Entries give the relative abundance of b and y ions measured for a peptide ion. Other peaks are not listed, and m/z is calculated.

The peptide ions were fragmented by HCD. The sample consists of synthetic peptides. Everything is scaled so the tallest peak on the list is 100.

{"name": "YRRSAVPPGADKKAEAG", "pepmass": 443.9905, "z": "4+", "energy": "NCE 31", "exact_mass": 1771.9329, "msms": [[147.076,15,"y2"],[238.640,3,"b3^2"],[240.129,2,"y7^3"],[277.493,3,"b7^3"],[282.156,2,"b4^2"],[302.177,8,"y6^2"],[317.675,3,"b5^2"],[359.690,6,"y7^2"],[367.209,100,"b6^2"],[395.209,5,"y8^2"],[415.735,11,"b7^2"],[464.262,2,"b8^2"],[475.251,9,"y5"],[476.273,7,"b3"],[485.263,2,"y15^3"],[492.772,65,"b9^2"],[499.948,10,"b14^3"],[520.772,10,"y11^2"],[528.291,20,"b10^2"],[537.297,9,"y16^3"],[542.962,26,"b15^3"],[566.641,7,"b16^3"],[585.804,36,"b11^2"],[603.346,4,"y6"],[649.852,10,"b12^2"],[718.373,7,"y7"],[846.432,3,"y9"]]}

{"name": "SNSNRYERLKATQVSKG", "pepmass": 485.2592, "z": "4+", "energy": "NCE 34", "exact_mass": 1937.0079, "msms": [[202.082,41,"b2"],[204.134,65,"y2"],[291.166,100,"y3"],[310.174,5,"y6^2"],[390.235,81,"y4"],[440.565,11,"b11^3"],[474.248,24,"b12^3"],[504.236,11,"b8^2"],[516.934,14,"b13^3"],[518.293,22,"y5"],[550.641,11,"y14^3"],[560.778,11,"b9^2"],[578.968,8,"b15^3"],[579.652,62,"y15^3"],[617.666,35,"y16^3"],[619.341,11,"y6"],[621.666,19,"b16^3"],[624.826,54,"b10^2"],[660.344,32,"b11^2"],[690.378,8,"y7"],[710.868,22,"b12^2"],[774.898,30,"b13^2"],[824.432,38,"b14^2"],[867.948,8,"b15^2"]]}

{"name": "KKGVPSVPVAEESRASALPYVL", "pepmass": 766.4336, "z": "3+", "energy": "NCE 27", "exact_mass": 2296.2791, "msms": [[129.102,3,"b2^2"],[132.102,3,"y1"],[231.170,10,"y2"],[257.197,3,"b2"],[413.287,8,"b4"],[491.286,13,"y4"],[604.370,1,"y5"],[696.440,5,"b7"],[768.431,1,"b15^2"],[811.947,2,"b16^2"],[833.477,2,"y8"],[847.465,25,"b17^2"],[904.007,100,"b18^2"],[952.534,2,"b19^2"],[1021.052,1,"y20^2"],[1034.065,50,"b20^2"],[1083.599,5,"b21^2"]]}

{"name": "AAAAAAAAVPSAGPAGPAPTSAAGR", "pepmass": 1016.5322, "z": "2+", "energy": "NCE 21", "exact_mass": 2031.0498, "msms": [[232.140,1,"y2"],[285.156,1,"b4"],[356.193,2,"b5"],[427.230,7,"b6"],[498.267,10,"b7"],[569.304,30,"b8"],[659.347,3,"y7"],[668.373,60,"b9"],[682.849,3,"y16^2"],[732.384,1,"y17^2"],[827.437,1,"y9"],[838.939,1,"y20^2"],[884.458,4,"y10"],[923.495,3,"b12"],[1052.548,4,"y12"],[1109.570,10,"y13"],[1148.606,2,"b15"],[1180.607,2,"y14"],[1267.639,1,"y15"],[1364.692,100,"y16"],[1373.717,1,"b18"],[1463.760,8,"y17"],[1534.797,5,"y18"],[1605.834,3,"y19"]]}

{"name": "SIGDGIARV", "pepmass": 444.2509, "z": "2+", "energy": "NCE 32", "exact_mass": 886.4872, "msms": [[118.086,2,"y1"],[201.123,13,"b2"],[258.145,2,"b3"],[274.187,1,"y2"],[345.224,6,"y3"],[458.309,1,"y4"],[515.330,33,"y5"],[630.357,7,"y6"],[687.378,100,"y7"]]}

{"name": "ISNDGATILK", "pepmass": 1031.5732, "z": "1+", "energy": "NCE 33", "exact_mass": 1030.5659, "msms": [[147.113,23,"y1"],[201.123,11,"b2"],[260.197,48,"y2"],[373.281,38,"y3"],[430.193,14,"b4"],[474.329,79,"y4"],[487.215,8,"b5"],[545.366,14,"y5"],[558.252,18,"b6"],[602.387,100,"y6"],[659.299,52,"b7"],[717.414,21,"y7"],[772.384,32,"b8"],[831.457,28,"y8"],[885.468,8,"b9"],[918.489,27,"y9"]]}

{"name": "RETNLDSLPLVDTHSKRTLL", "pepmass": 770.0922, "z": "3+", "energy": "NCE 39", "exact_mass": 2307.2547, "msms": [[132.102,4,"y1"],[245.186,2,"y2"],[286.151,3,"b2"],[307.666,6,"b5^2"],[365.180,5,"b6^2"],[387.199,4,"b3"],[408.696,7,"b7^2"],[427.764,15,"y7^2"],[478.288,8,"y8^2"],[501.242,37,"b4"],[502.335,10,"y4"],[535.801,3,"y9^2"],[585.336,5,"y10^2"],[614.326,21,"b5"],[630.430,14,"y5"],[641.878,3,"y11^2"],[690.404,7,"y12^2"],[717.462,49,"y6"],[729.353,100,"b6"],[816.385,95,"b7"],[854.521,31,"y7"],[929.469,73,"b8"],[955.568,50,"y8"],[1070.595,43,"y9"],[1139.605,16,"b10"],[1169.664,31,"y10"],[1238.674,3,"b11"],[1282.748,17,"y11"],[1353.701,14,"b12"],[1379.801,28,"y12"]]}

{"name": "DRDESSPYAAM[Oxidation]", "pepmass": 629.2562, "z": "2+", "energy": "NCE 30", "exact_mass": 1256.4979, "msms": [[166.053,100,"y1"],[237.090,77,"y2"],[308.127,22,"y3"],[394.164,16,"b7^2"],[475.696,5,"b8^2"],[511.215,10,"b9^2"],[516.205,3,"b4"],[568.244,15,"y5"],[603.237,4,"b5"],[690.269,25,"b6"],[950.385,39,"b8"],[1021.422,59,"b9"],[1092.459,51,"b10"]]}